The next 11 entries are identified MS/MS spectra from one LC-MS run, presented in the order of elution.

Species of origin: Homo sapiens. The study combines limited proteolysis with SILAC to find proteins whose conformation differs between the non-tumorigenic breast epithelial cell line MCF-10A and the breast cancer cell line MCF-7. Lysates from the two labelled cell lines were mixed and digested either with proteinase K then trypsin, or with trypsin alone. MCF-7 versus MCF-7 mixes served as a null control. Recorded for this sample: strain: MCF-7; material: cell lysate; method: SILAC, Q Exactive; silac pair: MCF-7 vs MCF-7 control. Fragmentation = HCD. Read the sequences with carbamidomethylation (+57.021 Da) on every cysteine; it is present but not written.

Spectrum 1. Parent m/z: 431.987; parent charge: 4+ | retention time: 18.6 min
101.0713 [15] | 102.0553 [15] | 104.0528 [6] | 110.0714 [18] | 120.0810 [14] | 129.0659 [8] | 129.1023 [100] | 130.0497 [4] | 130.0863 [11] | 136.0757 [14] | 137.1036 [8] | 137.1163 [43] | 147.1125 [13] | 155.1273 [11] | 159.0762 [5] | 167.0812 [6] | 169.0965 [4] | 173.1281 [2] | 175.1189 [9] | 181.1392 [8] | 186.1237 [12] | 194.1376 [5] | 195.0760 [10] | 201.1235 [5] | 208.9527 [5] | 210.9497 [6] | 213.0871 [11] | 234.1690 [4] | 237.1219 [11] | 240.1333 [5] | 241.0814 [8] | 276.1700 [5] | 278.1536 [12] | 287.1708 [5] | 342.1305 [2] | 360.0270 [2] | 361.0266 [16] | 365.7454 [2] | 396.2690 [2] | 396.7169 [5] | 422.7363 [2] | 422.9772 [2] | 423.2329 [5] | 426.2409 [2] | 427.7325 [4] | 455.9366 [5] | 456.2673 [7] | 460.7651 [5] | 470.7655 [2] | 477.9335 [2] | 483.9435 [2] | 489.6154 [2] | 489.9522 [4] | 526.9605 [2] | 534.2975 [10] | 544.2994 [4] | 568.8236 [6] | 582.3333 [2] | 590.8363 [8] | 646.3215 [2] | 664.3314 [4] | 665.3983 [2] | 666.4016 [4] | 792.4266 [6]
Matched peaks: 147.1125 is y1, 278.1536 is y2, 664.3314 is y5, 792.4266 is y6, 396.7169 is y6++, 460.7651 is y7++, 534.2975 is y8++, 590.8363 is y9++, 455.9366 is y11+++, 489.6154 is y12+++, 129.1023 is y1-H2O, 130.0863 is y1-NH3, 646.3215 is y5-H2O, 582.3333 is y9-NH3++, 241.0814 is b2-H2O, 342.1305 is b3-H2O, 102.0553 is a1, 427.7325 is precursor-NH3++++, 287.1708 is internal TGK, 104.0528 is imm. M, 120.0810 is imm. F, 456.2673 is y11+++ M+1, 489.9522 is y12+++ M+1
Interpretation: EETGKIFKKEKEMK (99%)

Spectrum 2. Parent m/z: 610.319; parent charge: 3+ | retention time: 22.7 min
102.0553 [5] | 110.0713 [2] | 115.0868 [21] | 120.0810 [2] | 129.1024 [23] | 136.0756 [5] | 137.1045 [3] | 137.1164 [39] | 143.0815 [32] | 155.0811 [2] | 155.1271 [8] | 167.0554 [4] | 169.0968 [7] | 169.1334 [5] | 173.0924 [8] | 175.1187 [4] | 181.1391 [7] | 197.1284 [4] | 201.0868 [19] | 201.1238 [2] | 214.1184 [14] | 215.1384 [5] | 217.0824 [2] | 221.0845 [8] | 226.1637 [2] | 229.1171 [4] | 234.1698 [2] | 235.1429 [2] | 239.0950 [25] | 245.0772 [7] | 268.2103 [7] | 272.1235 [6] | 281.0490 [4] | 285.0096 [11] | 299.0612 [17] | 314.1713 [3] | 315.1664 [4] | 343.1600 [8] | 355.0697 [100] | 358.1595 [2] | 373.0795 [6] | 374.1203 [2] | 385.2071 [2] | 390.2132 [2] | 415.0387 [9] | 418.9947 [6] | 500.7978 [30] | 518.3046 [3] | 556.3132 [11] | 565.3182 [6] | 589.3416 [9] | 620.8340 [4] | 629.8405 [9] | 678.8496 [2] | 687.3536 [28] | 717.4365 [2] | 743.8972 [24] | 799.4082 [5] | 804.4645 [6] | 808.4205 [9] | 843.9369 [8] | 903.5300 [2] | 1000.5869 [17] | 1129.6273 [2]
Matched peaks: 175.1187 is y1, 390.2132 is y3, 518.3046 is y4, 589.3416 is y5, 717.4365 is y6, 804.4645 is y7, 903.5300 is y8, 1000.5869 is y9, 500.7978 is y9++, 1129.6273 is y10, 565.3182 is y10++, 629.8405 is y11++, 687.3536 is y12++, 743.8972 is y13++, 808.4205 is y14++, 843.9369 is y15++, 143.0815 is b2, 214.1184 is b3, 343.1600 is b4, 556.3132 is y10-H2O++, 620.8340 is y11-H2O++, 799.4082 is y14-H2O++, 115.0868 is a2, 315.1664 is a4, 169.1334 is internal PV-CO, 173.0924 is internal AE-CO, 197.1284 is internal PV, 201.0868 is internal AE, 201.1238 is internal ID-CO, 217.0824 is internal DE-CO, 229.1171 is internal ID, 245.0772 is internal DE, 272.1235 is internal AAE, 314.1713 is internal AEI, 358.1595 is internal EID, 374.1203 is internal DEE, 385.2071 is internal AAEI, 102.0553 is imm. E
Interpretation: AAAEIDEEPVSKAKQSR (99%)

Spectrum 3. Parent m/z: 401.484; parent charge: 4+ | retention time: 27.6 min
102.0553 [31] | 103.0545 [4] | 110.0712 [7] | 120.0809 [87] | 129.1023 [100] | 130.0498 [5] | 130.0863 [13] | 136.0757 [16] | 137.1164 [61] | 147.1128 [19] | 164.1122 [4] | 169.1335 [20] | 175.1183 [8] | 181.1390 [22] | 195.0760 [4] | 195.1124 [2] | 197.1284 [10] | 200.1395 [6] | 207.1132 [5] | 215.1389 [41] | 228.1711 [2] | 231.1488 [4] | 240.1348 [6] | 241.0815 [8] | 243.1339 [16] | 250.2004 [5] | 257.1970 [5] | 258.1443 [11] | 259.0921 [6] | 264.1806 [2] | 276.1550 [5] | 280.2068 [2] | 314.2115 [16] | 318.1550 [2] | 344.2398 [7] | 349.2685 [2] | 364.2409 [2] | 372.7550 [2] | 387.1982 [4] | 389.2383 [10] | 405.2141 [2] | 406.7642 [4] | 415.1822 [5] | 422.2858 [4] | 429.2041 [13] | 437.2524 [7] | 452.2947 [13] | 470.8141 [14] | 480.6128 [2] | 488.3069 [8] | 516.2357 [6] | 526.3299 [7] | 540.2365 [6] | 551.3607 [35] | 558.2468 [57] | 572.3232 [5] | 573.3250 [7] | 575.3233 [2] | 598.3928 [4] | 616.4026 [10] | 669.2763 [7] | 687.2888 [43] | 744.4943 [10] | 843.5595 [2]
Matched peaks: 147.1128 is y1, 276.1550 is y2, 389.2383 is y3, 488.3069 is y4, 616.4026 is y5, 744.4943 is y6, 372.7550 is y6++, 843.5595 is y7, 422.2858 is y7++, 470.8141 is y8++, 314.2115 is y8+++, 405.2141 is b3, 129.1023 is y1-H2O, 130.0863 is y1-NH3, 258.1443 is y2-H2O, 598.3928 is y5-H2O, 364.2409 is y6-NH3++, 526.3299 is y9-H2O++, 387.1982 is b3-H2O, 102.0553 is imm. E, 120.0809 is imm. F
Interpretation: FKEEEPVKKVLEK (99%)

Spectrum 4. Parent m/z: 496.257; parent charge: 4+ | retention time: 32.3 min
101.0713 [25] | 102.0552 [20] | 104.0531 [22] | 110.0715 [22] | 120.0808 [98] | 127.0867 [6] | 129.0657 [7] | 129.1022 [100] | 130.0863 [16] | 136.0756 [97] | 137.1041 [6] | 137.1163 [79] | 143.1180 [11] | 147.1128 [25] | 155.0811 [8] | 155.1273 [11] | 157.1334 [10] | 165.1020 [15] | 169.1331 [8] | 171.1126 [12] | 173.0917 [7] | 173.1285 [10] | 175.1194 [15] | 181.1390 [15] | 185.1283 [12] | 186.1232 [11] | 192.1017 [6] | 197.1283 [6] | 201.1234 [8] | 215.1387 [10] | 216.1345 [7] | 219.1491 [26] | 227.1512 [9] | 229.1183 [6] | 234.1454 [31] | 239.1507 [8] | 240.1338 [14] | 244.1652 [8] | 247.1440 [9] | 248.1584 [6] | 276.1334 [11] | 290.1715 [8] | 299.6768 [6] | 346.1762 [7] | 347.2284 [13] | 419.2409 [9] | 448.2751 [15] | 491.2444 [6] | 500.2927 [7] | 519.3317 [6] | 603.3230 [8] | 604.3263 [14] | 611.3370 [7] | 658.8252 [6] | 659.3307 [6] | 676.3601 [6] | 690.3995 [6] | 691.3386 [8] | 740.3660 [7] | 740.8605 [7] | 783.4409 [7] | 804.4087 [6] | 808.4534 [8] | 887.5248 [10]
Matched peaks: 147.1128 is y1, 234.1454 is y2, 347.2284 is y3, 448.2751 is y4, 611.3370 is y5, 658.8252 is y12++, 740.3660 is y13++, 804.4087 is y14++, 247.1440 is b2, 129.1022 is y1-H2O, 130.0863 is y1-NH3, 216.1345 is y2-H2O, 219.1491 is a2, 101.0713 is imm. Q, 120.0808 is imm. F, 136.0756 is imm. Y, 659.3307 is y12++ M+1
Interpretation: VFQKYAGKDGYNYTLSK (99%)

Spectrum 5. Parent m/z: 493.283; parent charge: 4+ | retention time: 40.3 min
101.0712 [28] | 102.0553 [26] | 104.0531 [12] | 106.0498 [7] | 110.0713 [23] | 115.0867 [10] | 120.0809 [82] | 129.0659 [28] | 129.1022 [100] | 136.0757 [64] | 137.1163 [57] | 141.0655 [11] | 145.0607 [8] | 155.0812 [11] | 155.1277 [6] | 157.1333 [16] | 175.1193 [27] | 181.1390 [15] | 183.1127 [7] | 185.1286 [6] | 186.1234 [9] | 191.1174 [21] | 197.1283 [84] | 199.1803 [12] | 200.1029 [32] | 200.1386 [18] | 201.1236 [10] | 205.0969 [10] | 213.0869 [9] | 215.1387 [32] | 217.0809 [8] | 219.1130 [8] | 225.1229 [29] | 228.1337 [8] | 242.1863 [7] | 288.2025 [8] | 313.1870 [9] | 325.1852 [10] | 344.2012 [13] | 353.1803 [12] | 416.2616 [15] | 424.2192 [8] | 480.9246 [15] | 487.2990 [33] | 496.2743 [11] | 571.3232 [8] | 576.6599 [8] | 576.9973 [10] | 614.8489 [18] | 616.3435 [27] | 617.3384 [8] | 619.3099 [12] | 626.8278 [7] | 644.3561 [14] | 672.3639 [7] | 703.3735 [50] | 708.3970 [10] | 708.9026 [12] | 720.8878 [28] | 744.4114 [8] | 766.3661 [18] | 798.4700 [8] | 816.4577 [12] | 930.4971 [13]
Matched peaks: 175.1193 is y1, 288.2025 is y2, 416.2616 is y3, 487.2990 is y4, 616.3435 is y5, 703.3735 is y6, 816.4577 is y7, 930.4971 is y8, 644.3561 is y12++, 708.3970 is y13++, 576.6599 is y17+++, 225.1229 is b2-H2O, 353.1803 is b4-H2O, 424.2192 is b5-H2O, 102.0553 is a1, 215.1387 is a2, 200.1029 is internal GAA, 313.1870 is internal AQL, 101.0712 is imm. Q, 576.9973 is y17+++ M+1, 708.9026 is y13++ M+1
Interpretation: ELGAALKATGKNLSEAQLR (99%)

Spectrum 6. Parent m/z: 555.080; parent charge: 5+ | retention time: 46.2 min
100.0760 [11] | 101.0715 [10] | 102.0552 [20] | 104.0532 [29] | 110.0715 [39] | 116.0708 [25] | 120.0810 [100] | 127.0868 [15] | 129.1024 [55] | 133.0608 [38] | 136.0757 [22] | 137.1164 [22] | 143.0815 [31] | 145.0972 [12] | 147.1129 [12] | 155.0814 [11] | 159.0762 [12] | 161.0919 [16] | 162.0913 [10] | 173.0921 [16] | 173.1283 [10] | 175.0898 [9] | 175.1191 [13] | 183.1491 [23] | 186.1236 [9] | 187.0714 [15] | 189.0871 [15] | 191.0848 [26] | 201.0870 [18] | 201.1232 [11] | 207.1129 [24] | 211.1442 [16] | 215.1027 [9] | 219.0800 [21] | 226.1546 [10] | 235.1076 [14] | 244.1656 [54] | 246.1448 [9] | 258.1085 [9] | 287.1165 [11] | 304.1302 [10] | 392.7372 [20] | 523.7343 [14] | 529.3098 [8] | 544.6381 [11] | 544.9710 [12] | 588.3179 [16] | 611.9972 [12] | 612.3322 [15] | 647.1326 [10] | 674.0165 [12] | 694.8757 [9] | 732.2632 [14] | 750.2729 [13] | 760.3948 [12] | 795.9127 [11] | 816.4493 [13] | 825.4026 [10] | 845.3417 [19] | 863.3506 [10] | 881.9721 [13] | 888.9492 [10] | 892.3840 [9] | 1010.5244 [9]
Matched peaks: 147.1129 is y1, 244.1656 is y2, 392.7372 is y7++, 816.4493 is y15++, 544.6381 is y15+++, 881.9721 is y16++, 588.3179 is y16+++, 611.9972 is y17+++, 1010.5244 is y19++, 674.0165 is y19+++, 235.1076 is b2, 129.1024 is y1-H2O, 226.1546 is y2-H2O, 304.1302 is b3-H2O, 207.1129 is a2, 258.1085 is internal DAA, 102.0552 is imm. E, 104.0532 is imm. M, 110.0715 is imm. H, 120.0810 is imm. F, 544.9710 is y15+++ M+1, 612.3322 is y17+++ M+1
Interpretation: FSSMAEVDAAMAARPHSIDGRVVEPK (90%)

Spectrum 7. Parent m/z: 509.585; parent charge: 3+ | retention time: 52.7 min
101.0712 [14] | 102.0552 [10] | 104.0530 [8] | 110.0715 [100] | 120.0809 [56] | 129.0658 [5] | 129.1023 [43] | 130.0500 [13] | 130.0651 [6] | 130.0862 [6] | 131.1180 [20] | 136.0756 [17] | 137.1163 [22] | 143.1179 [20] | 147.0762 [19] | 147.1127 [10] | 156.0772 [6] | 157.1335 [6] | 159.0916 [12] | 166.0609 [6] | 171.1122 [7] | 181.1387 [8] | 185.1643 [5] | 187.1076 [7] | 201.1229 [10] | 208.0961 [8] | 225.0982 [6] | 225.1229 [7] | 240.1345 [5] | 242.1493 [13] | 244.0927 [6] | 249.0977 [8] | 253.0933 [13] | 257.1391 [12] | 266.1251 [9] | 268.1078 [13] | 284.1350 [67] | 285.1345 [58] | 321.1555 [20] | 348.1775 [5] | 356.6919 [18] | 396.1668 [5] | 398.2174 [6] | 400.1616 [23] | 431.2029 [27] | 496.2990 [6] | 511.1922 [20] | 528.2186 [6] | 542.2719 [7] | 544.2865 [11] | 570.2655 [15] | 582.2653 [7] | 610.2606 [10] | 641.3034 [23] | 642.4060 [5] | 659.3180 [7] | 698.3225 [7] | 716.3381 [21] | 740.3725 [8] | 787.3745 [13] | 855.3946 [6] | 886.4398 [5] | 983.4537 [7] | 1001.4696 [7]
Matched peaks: 147.0762 is y1, 284.1350 is y2, 431.2029 is y3, 544.2865 is y4, 659.3180 is y5, 716.3381 is y6, 787.3745 is y7, 886.4398 is y8, 1001.4696 is y9, 242.1493 is b2, 641.3034 is b5, 321.1555 is b5++, 740.3725 is b6, 983.4537 is b9, 129.0658 is y1-H2O, 130.0500 is y1-NH3, 266.1251 is y2-H2O, 698.3225 is y6-H2O, 225.1229 is b2-NH3, 143.1179 is internal VA-CO, 171.1122 is internal VA, 225.0982 is internal HD-CO, 244.0927 is internal AGD, 253.0933 is internal HD, 257.1391 is internal FH-CO, 285.1345 is internal FH, 398.2174 is internal IFH, 400.1616 is internal FHD, 528.2186 is internal QFHD, 101.0712 is imm. Q, 110.0715 is imm. H, 120.0809 is imm. F
Interpretation: LQFHDVAGDIFHQ (99%)

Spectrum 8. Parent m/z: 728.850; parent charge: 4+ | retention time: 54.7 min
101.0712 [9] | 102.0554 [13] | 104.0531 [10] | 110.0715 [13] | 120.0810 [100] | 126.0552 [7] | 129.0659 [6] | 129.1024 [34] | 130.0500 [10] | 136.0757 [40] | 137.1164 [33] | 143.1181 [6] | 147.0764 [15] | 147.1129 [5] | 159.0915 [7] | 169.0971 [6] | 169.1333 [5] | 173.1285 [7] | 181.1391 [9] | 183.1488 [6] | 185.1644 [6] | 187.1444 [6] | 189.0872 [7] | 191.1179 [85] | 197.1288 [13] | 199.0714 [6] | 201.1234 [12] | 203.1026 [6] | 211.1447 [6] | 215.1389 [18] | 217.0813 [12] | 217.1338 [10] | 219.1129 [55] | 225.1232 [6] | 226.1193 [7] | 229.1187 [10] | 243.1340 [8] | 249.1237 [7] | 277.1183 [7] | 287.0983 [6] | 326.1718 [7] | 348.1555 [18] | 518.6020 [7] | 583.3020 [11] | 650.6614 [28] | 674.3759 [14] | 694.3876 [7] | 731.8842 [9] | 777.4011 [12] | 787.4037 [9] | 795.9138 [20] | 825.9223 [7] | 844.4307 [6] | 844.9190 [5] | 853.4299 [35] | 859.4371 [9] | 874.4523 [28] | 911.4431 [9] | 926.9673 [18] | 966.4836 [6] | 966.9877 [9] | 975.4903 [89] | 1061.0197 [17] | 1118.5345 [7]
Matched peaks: 147.1129 is y1, 674.3759 is y11++, 731.8842 is y12++, 795.9138 is y13++, 853.4299 is y14++, 926.9673 is y15++, 975.4903 is y16++, 650.6614 is y16+++, 1061.0197 is y18++, 1118.5345 is y19++, 219.1129 is b2, 348.1555 is b3, 129.1024 is y1-H2O, 787.4037 is y13-NH3++, 844.4307 is y14-H2O++, 844.9190 is y14-NH3++, 966.4836 is y16-H2O++, 191.1179 is a2, 189.0872 is internal DT-CO, 199.0714 is internal DT-H2O, 201.1234 is internal LD-CO, 215.1389 is internal EL-CO, 217.0813 is internal DT, 225.1232 is internal EL-H2O, 229.1187 is internal LD, 243.1340 is internal EL, 249.1237 is internal FE-CO, 277.1183 is internal FE, 287.0983 is internal DGN, 101.0712 is imm. Q, 102.0554 is imm. E, 120.0810 is imm. F, 136.0757 is imm. Y, 966.9877 is y16-H2O++ M+1
Interpretation: AFELDTDGNPFDQDIYGREELRSPK (90%)

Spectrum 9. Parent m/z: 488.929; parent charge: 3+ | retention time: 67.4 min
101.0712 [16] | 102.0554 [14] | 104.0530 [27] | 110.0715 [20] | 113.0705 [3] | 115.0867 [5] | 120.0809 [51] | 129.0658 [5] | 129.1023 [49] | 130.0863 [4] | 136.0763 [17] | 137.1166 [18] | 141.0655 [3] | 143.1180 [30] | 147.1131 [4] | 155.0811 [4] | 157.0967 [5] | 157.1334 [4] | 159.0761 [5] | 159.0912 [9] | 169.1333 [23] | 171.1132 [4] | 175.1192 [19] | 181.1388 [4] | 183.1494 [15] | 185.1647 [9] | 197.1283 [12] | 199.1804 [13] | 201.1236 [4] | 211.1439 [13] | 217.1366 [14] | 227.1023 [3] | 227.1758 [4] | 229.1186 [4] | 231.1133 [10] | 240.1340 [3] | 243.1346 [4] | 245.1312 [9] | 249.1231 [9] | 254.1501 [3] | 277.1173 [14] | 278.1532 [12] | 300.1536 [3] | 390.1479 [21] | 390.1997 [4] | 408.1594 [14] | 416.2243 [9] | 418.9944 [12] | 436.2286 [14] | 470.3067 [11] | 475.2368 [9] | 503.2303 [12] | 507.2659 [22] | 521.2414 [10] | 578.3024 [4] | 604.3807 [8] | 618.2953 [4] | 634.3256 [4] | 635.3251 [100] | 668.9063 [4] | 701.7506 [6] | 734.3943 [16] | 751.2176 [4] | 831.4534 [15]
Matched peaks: 175.1192 is y1, 436.2286 is y3, 507.2659 is y4, 578.3024 is y5, 635.3251 is y6, 734.3943 is y7, 416.2243 is y8++, 277.1173 is b2, 408.1594 is b3, 521.2414 is b4, 634.3256 is b5, 618.2953 is y6-NH3, 390.1479 is b3-H2O, 503.2303 is b4-H2O, 102.0554 is a1, 249.1231 is a2, 101.0712 is internal GA-CO, 129.0658 is internal GA, 129.1023 is internal VG-CO, 157.0967 is internal VG, 169.1333 is internal PV-CO, 183.1494 is internal LP-CO, 197.1283 is internal PV, 199.1804 is internal IL-CO, 211.1439 is internal LP, 217.1366 is internal MI-CO, 227.1758 is internal IL, 245.1312 is internal MI, 254.1501 is internal PVG, 104.0530 is imm. M, 120.0809 is imm. F
Interpretation: EFMILPVGAANFR (99%)

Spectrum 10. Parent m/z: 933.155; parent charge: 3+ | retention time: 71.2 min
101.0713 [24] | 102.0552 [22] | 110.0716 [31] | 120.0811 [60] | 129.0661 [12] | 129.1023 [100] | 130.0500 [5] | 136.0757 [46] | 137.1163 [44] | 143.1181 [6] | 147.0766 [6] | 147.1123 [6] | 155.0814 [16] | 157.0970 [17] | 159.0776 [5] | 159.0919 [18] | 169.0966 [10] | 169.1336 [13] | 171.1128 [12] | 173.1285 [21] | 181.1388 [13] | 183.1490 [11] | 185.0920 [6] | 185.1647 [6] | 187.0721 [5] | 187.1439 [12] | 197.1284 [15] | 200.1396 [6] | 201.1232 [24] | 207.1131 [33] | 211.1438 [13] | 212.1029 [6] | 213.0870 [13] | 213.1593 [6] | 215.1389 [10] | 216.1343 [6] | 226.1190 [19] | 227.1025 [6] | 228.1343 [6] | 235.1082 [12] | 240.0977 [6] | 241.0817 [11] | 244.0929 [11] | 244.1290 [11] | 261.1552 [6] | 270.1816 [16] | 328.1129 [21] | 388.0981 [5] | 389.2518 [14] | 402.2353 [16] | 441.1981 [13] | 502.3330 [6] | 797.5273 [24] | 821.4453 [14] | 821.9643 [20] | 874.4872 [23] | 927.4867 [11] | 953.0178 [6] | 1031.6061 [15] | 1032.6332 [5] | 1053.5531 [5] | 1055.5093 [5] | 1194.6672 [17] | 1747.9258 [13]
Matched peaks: 147.1123 is y1, 261.1552 is y2, 389.2518 is y3, 502.3330 is y4, 797.5273 is y7, 1031.6061 is y9, 1194.6672 is y10, 874.4872 is y15++, 157.0970 is b2, 270.1816 is b3, 244.1290 is y2-NH3, 129.1023 is a2, 328.1129 is internal PDD, 441.1981 is internal PDDL, 120.0811 is imm. F, 136.0757 is imm. Y
Interpretation: GVISDGNSYGVPDDLLYSFPVVIKNK isolated at M+1 (85%); another sequence or form (15%)

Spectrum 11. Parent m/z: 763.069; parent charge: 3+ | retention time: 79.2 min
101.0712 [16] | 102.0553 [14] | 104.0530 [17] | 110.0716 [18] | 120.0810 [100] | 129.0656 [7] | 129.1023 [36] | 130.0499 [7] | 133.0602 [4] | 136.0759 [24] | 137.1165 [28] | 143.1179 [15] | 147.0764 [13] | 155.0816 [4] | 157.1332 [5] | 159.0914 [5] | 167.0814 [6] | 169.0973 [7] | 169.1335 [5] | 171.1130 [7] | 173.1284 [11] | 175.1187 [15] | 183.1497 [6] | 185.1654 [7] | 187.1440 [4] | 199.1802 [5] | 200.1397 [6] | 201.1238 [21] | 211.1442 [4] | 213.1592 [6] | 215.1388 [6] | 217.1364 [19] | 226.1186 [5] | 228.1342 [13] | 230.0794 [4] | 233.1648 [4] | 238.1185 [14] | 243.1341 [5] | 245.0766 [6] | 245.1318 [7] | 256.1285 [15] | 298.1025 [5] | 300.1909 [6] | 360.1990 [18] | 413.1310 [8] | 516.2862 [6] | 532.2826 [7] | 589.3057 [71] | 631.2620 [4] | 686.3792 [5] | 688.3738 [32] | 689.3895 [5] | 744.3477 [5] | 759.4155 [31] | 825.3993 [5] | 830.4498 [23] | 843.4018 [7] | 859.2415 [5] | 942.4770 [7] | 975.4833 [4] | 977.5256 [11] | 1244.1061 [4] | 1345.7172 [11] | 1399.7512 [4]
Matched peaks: 175.1187 is y1, 360.1990 is y3, 532.2826 is y5, 589.3057 is y6, 688.3738 is y7, 759.4155 is y8, 830.4498 is y9, 977.5256 is y10, 1345.7172 is y14, 245.0766 is b2, 631.2620 is b6, 744.3477 is b7, 843.4018 is b8, 942.4770 is b9, 298.1025 is b3-H2O, 413.1310 is b4-H2O, 825.3993 is b8-H2O, 102.0553 is a1, 129.0656 is internal AG, 143.1179 is internal AV-CO, 171.1130 is internal AV, 173.1284 is internal LS-CO, 185.1654 is internal LV-CO, 201.1238 is internal LS, 213.1592 is internal LV, 228.1342 is internal AVG, 238.1185 is internal PSA-H2O, 256.1285 is internal PSA, 300.1909 is internal SLV, 101.0712 is imm. Q, 120.0810 is imm. F
Interpretation: EDADLSLVVPSALFAAVGTAGQR (99%)